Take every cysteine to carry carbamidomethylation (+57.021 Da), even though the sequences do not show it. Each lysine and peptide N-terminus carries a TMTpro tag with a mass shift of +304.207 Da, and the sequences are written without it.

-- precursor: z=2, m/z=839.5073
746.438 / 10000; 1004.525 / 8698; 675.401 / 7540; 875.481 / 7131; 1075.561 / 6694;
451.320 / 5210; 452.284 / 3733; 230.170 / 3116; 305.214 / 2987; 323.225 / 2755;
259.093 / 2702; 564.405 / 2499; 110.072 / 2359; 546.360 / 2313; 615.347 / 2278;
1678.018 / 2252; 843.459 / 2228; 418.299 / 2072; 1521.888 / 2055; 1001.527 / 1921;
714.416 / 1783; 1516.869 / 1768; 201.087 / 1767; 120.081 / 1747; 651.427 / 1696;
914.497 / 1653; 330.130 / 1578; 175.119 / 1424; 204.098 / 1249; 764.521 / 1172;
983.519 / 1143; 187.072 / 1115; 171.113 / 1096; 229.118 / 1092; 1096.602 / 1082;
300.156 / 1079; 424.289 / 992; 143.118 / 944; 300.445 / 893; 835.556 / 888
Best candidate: FYVEASILK (very strong, 99%)
Mods: only the fixed ones
Formula: C68[13C]14H130N12[15N]4O20
Calculated mass: 1676.9998 Da
Explained intensity: 32%
Cleavages seen: 8 of 8
Protein's organism: Homo sapiens
Residues whose order the peaks leave open: none
Annotation: y1 at 451.32; b1 at 452.28; tag ion at 305.21; y2 at 564.41; b2 at 615.35; p at 1678.02; b4 at 843.46; b6 at 1001.53; b3 at 714.42; immonium F at 120.08; b5 at 914.50; y4 at 764.52; b6-18 at 983.52; b7-18 at 1096.60; int. VEA at 300.16; a1 at 424.29; y5 at 835.56

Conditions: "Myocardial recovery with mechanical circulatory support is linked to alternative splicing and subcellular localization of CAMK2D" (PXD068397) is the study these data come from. Species sampled: Homo sapiens. Heart tissue reduced/alkylated (TCEP, chloroacetamide), SP3 Lys-C/trypsin digestion, TiO2 then Fe-NTA phosphopeptide enrichment, TMTpro labelling, high-pH reversed-phase fractionation into 12 fractions, nanoLC C18 on Q Exactive HF-X, DDA top15 HCD. Protein digestion was performed with trypsin. Data were collected on Q Exactive HF-X. Multiply charged fragments may be listed at their singly charged m/z, since the data were charge-deconvoluted.